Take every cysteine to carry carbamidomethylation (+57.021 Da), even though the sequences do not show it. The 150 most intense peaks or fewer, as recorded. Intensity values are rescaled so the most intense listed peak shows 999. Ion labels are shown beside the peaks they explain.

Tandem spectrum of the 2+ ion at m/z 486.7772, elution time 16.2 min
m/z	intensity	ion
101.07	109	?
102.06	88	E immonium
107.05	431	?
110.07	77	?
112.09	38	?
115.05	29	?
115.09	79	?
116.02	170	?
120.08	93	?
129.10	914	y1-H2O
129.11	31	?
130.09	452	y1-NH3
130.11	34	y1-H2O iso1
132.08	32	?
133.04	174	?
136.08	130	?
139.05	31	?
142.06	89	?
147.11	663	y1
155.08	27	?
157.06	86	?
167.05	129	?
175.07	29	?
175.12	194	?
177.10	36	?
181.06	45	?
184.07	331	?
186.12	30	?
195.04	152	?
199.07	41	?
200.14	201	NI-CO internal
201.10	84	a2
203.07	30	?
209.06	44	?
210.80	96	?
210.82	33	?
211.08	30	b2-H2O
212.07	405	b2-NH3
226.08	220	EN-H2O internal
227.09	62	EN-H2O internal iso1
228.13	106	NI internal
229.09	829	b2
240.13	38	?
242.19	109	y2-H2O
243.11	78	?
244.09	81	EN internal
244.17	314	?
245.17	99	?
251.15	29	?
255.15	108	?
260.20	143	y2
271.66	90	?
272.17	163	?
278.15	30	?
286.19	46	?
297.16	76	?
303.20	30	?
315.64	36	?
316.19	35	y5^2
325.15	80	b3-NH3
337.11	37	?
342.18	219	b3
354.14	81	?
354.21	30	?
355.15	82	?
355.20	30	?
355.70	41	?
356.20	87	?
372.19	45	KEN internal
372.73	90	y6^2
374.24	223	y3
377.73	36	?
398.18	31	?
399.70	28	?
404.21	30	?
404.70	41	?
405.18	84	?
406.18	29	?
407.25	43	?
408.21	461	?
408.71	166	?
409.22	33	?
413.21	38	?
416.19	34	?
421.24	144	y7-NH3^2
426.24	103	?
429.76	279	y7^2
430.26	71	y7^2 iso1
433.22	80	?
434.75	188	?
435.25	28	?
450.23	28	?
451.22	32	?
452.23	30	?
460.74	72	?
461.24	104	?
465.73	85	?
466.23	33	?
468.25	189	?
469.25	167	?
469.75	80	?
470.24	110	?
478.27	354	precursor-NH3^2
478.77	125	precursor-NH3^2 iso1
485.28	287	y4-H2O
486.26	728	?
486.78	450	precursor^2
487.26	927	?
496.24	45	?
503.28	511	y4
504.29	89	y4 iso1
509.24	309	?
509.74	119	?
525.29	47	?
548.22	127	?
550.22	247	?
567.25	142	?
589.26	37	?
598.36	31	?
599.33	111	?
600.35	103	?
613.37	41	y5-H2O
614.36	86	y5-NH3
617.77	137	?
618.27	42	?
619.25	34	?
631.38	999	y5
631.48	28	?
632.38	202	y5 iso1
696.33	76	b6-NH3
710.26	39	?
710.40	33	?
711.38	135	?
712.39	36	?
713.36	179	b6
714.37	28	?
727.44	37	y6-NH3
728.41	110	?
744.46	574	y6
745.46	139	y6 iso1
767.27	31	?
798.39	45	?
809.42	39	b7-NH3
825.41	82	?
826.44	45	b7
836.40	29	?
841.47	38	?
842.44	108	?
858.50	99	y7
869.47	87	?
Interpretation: NNIKENLK (confidence 50%); NNLKENIK (confidence 50%)
The I/L forms fit the peaks equally well.

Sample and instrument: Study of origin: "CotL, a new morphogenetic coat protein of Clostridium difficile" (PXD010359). Taxonomy: Clostridioides difficile 630. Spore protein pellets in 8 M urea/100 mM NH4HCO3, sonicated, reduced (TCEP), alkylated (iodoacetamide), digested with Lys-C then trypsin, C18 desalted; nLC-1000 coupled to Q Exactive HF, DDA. Conditions of this sample: strain: 630; material: spores; extract: total spore proteins, urea 8 M. Protease: trypsin. Precursors were fragmented using HCD; instrument: Q Exactive HF.